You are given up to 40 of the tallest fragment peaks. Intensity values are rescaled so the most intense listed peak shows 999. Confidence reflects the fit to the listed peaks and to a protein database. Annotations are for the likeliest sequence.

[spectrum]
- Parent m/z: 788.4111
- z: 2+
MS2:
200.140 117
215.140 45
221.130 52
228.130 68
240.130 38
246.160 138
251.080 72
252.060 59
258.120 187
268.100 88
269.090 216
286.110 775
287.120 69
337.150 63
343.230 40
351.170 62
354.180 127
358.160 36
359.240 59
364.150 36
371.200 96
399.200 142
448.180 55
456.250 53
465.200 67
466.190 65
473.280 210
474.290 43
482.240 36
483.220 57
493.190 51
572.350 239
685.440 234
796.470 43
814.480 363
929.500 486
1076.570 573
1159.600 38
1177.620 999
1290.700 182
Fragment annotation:
* 246.160 = y(2) +AR
* 359.240 = y(3) +I
* 473.280 = y(4) +N
* 572.350 = y(5) +V
* 685.440 = y(6) +I
* 814.480 = y(7) +E
* 929.500 = y(8) +D
* 1076.570 = y(9) +F
* 1177.620 = y(10) +T
* 1290.700 = y(11) +I
* 286.110 = b(3) +NGN
* 399.200 = b(4) +I
* 456.250 = y(4)-17
* 796.470 = y(7)-18
* 1159.600 = y(10)-18
* 268.100 = b(3)-18
* 269.090 = b(3)-17
* 482.240 = b(5)-18
* 483.220 = b(5)-17
* 258.120 = a(3)
* 371.200 = a(4)
* 215.140 = int(IT)
* 358.160 = int(DEI)
* 364.150 = int(TFD)
* 493.190 = int(TFDE)
Possible peptides: {"NGNITFDEIVNIAR": "very high, 99%"}
Molecular formula: C68H110N20O23
Mass error: +1.5 ppm
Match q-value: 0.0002
Measured neutral mass: 1574.808 Da
Specificity: one end was not made by the enzyme
Order not fixed by the main ion series: N1-N3, A13-R14

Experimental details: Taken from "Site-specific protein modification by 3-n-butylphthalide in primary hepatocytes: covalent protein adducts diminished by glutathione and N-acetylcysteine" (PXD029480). The sample is from Rattus norvegicus. The digest was prepared with trypsin. Analysis was carried out on Q Exactive HF-X.